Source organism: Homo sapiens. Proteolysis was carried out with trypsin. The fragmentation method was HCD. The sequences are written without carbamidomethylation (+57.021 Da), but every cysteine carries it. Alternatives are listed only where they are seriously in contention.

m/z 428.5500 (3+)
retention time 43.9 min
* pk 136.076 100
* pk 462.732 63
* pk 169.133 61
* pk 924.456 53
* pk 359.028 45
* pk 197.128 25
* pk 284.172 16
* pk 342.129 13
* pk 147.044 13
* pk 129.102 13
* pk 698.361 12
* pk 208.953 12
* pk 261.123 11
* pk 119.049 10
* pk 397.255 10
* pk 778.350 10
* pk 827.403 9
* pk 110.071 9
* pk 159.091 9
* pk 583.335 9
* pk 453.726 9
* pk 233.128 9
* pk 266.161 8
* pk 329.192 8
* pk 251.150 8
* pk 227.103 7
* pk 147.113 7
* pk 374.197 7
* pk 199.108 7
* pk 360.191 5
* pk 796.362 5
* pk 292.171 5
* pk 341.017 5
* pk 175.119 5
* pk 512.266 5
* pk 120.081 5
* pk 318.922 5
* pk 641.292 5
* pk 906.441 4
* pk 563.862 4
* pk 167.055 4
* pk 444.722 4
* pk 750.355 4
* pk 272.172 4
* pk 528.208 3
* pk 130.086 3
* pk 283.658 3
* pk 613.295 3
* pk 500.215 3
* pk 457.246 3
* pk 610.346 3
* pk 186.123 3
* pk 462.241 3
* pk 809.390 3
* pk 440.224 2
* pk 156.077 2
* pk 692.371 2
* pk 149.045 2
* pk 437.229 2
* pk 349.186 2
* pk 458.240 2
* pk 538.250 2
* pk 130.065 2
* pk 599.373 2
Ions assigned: imm. H = 110.071, y(1)-H2O = 129.102, y(1)-NH3 = 130.086, imm. Y = 136.076, y(1) = 147.113, imm. W = 159.091, internal PV-CO = 169.133, internal PV = 197.128, internal PE-CO = 199.108, internal PE = 227.103, a(2) = 233.128, internal LH = 251.150, b(2) = 261.123, y(2)-H2O = 266.161, y(4)-NH3++ = 283.658, y(2) = 284.172, y(4)++ = 292.171, internal PEN[+0.9840] = 342.129, b(3) = 360.191, y(9)+++ = 374.197, y(3) = 397.255, internal WLH = 437.229, y(7)-H2O++ = 453.726, b(4) = 457.246, y(7)++ = 462.732, y(8)++ = 512.266, internal PEN[+0.9840]W = 528.208, internal PVPEN[+0.9840] = 538.250, y(4) = 583.335, internal PEN[+0.9840]WL = 641.292, y(5) = 698.361, internal PEN[+0.9840]WLH = 778.350, y(6)-H2O = 809.390, y(6) = 827.403, y(7)-H2O = 906.441, y(7) = 924.456
Ranking:
1. YPVPEN[+0.9840]WLHK [0.99]
Modifications: deamidation on N6 | Formula: C62H86N14O16 | Theoretical neutral mass: 1282.6346 Da | Bonds covered: 9 of 9 | Source protein: Flap endonuclease 1 (FEN1, P39748) | Location: 268-277 | Precursor neutral mass: 1282.628 Da | Residues the ladder does not order: none